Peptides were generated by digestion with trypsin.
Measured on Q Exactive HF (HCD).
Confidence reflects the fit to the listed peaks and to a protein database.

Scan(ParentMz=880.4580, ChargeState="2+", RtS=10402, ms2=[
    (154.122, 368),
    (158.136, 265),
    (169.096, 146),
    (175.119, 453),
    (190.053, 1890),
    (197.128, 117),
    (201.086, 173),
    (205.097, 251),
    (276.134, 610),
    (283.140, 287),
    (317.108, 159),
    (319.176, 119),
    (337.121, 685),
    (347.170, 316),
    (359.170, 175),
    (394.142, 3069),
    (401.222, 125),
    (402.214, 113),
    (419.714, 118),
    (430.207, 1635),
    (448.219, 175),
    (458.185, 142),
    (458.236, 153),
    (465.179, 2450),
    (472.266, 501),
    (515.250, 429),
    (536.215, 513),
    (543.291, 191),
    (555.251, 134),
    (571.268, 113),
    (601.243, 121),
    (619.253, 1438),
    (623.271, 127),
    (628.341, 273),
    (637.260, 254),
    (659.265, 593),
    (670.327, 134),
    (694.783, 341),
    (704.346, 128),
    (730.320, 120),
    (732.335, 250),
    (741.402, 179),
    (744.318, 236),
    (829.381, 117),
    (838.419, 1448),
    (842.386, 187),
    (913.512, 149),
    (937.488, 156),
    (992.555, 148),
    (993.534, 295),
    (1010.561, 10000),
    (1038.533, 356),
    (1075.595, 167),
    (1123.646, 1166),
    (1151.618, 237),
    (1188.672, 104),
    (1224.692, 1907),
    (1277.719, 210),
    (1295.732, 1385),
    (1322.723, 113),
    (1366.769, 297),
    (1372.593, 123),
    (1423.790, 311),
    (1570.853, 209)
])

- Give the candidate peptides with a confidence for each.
  [Acetyl]-M[Oxidation]FGAATIPATLLGGPER (prob. 99%)

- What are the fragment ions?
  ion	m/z
int. PA	169.10
y1	175.12
b1	190.05
int. FG	205.10
int. FGA	276.13
b2	337.12
int. FGAA	347.17
b3	394.14
y4	458.24
b4	465.18
b5	536.22
b6-H2O	619.25
y6	628.34
b6	637.26
b7-H2O	732.34
y9	913.51
y10-H2O	992.56
y10-NH3	993.53
y10	1010.56
y11	1123.65
y12	1224.69
y13-H2O	1277.72
y13	1295.73
y14	1366.77
y15	1423.79
y16	1570.85

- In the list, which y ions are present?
  y1, y4, y6, y9, y10, y11, y12, y13, y14, y15 and y16.